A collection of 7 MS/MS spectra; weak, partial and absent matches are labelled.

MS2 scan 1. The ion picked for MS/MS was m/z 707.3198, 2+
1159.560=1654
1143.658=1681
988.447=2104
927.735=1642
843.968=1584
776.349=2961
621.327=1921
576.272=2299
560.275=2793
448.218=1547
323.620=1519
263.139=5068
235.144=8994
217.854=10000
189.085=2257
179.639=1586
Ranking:
  YVVEM[+15.9949]AEGSNGNK (prob. 90%)
Chemical formula: C58H92N16O23S | Share of listed intensity explained: 39% | Bond coverage: 3 of 12 | Organism: Homo sapiens
Identified fragments: 235.144 a2, 263.139 b2, 576.272 y6, 776.349 y8

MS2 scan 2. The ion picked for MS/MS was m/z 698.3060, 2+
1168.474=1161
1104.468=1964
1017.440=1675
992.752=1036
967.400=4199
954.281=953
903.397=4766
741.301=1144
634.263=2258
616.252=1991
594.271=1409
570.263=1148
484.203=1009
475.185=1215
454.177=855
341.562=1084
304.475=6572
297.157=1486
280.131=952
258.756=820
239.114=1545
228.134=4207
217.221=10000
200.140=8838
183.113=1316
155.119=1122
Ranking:
  NLSNPEM[+15.9949]TSGSDK (prob. 90%)
Chemical formula: C54H90N16O25S | Share of listed intensity explained: 48% | Bond coverage: 4 of 12 | Organism: Homo sapiens
Identified fragments: 200.140 a2, 228.134 b2, 297.157 b3-H2O, 475.185 int(PEM[+15.9949]T), 484.203 y9(2+), 594.271 y6, 741.301 y7, 903.397 y9-CH4SO, 967.400 y9, 1017.440 y10-CH4SO, 1168.474 y11

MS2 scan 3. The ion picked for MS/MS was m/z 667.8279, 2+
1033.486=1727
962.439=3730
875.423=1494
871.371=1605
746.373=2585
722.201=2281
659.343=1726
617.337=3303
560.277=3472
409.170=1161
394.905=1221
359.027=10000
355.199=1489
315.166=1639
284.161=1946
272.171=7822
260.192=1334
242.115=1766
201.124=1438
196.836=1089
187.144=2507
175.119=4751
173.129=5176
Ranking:
  LSTASEETVQNR (prob. 99%)
Chemical formula: C53H91N17O23 | Share of listed intensity explained: 37% | Bond coverage: 6 of 11 | Organism: Homo sapiens
Identified fragments: 173.129 a2, 175.119 y1, 201.124 b2, 284.161 b3-H2O, 355.199 b4-H2O, 617.337 y5, 746.373 y6, 875.423 y7, 1033.486 y9

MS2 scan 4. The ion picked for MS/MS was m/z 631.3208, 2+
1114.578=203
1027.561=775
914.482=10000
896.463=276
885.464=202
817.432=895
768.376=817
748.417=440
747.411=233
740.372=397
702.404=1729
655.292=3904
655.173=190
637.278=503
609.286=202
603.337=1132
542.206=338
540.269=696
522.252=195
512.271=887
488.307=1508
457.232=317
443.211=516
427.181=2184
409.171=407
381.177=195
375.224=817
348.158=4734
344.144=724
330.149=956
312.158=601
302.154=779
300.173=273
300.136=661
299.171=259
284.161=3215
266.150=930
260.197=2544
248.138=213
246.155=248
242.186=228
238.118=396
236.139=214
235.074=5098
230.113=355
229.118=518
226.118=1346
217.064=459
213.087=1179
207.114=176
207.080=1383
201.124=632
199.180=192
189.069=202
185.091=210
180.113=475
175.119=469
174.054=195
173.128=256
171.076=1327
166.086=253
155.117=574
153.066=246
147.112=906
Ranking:
  M[+15.9949]SLPDVDLDLK (prob. 99%)
Chemical formula: C54H92N12O20S | Share of listed intensity explained: 77% | Bond coverage: 9 of 10 | Organism: Homo sapiens
Identified fragments: 147.112 y1, 171.076 b2-CH4SO, 173.128 int(SL-CO), 185.091 int(PD-CO), 201.124 int(SL), 207.080 a2, 213.087 int(PD), 217.064 b2-H2O, 229.118 int(DL), 235.074 b2, 242.186 y2-H2O, 260.197 y2, 284.161 b3-CH4SO, 330.149 b3-H2O, 344.144 int(DLD), 348.158 b3, 375.224 y3, 427.181 int(PDVD), 443.211 int(DVDL), 457.232 int(DLDL), 488.307 y4, 540.269 int(PDVDL), 603.337 y5, 655.292 int(PDVDLD), 702.404 y6, 817.432 y7, 896.463 y8-H2O, 914.482 y8, 1027.561 y9

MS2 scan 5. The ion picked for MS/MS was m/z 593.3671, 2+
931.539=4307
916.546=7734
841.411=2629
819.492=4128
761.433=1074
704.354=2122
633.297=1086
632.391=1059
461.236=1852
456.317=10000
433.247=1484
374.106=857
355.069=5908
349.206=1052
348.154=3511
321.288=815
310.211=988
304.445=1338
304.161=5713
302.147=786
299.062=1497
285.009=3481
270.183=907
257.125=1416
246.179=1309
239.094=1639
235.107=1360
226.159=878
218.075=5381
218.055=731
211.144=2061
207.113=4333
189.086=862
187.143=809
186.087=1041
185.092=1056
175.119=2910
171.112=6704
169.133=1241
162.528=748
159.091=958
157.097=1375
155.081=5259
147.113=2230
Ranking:
  AVVPSYIPLVK (prob. 99%)
Chemical formula: C58H96N12O14 | Share of listed intensity explained: 36% | Bond coverage: 6 of 10 | Organism: Homo sapiens
Identified fragments: 147.113 y1, 171.112 b2, 246.179 y2, 270.183 b3, 310.211 int(PLV), 348.154 int(PSY), 456.317 y4, 461.236 int(PSYI), 819.492 y7, 916.546 y8

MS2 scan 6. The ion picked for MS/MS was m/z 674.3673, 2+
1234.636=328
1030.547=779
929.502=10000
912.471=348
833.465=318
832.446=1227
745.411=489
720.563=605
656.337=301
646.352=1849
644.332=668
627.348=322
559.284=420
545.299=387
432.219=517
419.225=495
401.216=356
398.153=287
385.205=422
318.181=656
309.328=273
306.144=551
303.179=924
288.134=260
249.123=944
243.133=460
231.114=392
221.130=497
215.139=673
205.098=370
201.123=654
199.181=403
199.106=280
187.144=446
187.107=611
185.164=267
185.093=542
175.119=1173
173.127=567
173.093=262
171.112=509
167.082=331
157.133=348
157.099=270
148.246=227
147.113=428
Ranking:
  LGFTPSVTIEQR (prob. 99%)
Chemical formula: C60H98N16O19 | Share of listed intensity explained: 84% | Bond coverage: 11 of 11 | Organism: Homo sapiens
Identified fragments: 167.082 int(PS-H2O), 171.112 b2, 173.127 int(VT-CO), 175.119 y1, 185.093 int(PS), 187.107 int(SV), 187.144 int(TI-CO), 199.106 int(TP), 201.123 int(VT), 205.098 int(GF), 215.139 int(TI), 221.130 int(FT-CO), 231.114 int(FT-H2O), 243.133 int(IE), 249.123 int(FT), 288.134 int(GFT-H2O), 303.179 y2, 306.144 int(GFT), 318.181 b3, 385.205 int(TPSV), 401.216 b4-H2O, 419.225 b4, 432.219 y3, 545.299 y4, 646.352 y5, 745.411 y6, 832.446 y7, 912.471 y8-NH3, 929.502 y8, 1030.547 y9, 1234.636 y11

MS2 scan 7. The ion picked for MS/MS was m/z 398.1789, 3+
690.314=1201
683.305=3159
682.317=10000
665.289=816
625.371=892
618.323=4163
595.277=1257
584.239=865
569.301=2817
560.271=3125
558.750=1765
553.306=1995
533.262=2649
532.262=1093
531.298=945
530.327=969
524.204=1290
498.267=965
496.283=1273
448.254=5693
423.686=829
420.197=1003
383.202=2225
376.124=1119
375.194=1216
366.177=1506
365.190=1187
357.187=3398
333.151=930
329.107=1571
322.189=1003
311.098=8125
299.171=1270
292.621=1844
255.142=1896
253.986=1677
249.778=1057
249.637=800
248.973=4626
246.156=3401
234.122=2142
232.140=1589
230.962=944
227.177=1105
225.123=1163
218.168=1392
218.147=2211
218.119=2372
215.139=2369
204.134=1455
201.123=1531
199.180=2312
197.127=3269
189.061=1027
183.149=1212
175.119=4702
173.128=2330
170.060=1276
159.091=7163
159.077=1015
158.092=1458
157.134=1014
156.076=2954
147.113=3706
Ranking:
  TFTM[+15.9949]SVSEM[+15.9949]K (prob. 45%)
  none of these (prob. 55%)
Identified fragments: 147.113 y1, 584.239 b5, 665.289 b6-H2O, 683.305 b6

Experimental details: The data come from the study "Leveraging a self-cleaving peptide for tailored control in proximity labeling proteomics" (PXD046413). The sample derives from Homo sapiens. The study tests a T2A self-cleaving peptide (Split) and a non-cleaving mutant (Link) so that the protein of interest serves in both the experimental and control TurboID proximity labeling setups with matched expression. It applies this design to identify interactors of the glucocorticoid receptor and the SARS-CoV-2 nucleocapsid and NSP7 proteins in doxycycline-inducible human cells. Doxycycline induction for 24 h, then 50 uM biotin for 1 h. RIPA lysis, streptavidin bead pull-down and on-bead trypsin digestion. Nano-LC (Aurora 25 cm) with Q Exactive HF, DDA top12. Protein digestion was performed with trypsin. Tandem mass spectra were obtained on Q Exactive HF. Peaks come from MaxQuant's processed lists, in which most multiply charged fragments are given as 1+.